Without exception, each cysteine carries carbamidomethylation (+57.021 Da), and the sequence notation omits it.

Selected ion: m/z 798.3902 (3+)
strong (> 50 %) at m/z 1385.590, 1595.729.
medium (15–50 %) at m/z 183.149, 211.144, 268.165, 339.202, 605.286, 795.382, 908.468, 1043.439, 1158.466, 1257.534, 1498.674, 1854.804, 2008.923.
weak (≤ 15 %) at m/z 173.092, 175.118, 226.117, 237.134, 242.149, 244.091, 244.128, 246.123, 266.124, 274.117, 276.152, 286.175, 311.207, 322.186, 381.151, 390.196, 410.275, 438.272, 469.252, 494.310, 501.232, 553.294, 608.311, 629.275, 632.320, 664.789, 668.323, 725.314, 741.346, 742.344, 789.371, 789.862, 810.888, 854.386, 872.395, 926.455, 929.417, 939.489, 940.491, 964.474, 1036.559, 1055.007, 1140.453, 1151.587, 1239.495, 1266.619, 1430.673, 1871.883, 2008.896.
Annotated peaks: 268.165: b3-H2O, 795.382: y5, 908.468: y6, 1854.804: y14-NH3, 2008.923: y15, 632.320: y4, 742.344: y11-NH3²⁺, 964.474: b9, 175.118: y1, 1036.559: y7, 173.092: b2, 1871.883: y14, 469.252: y3, 286.175: b3, 1151.587: y8, 381.151: int. HQD, 1266.619: y9, 322.186: y2, 872.395: y13²⁺
Best match: ATIVHQDQAYDDKIYYFFR, very high, 99%
Theoretical neutral mass: 2392.1488 Da
Matched intensity: 29%
Bond coverage: 15 of 18
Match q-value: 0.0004
Order not fixed by the main ion series: A1-T2, D7-A9

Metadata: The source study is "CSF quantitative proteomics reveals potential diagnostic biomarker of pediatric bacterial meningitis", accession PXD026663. Organism: Homo sapiens. The protease here was trypsin. The measurements were made on Q Exactive. Where isotope peaks gave a fragment's charge, it was converted to its singly charged m/z.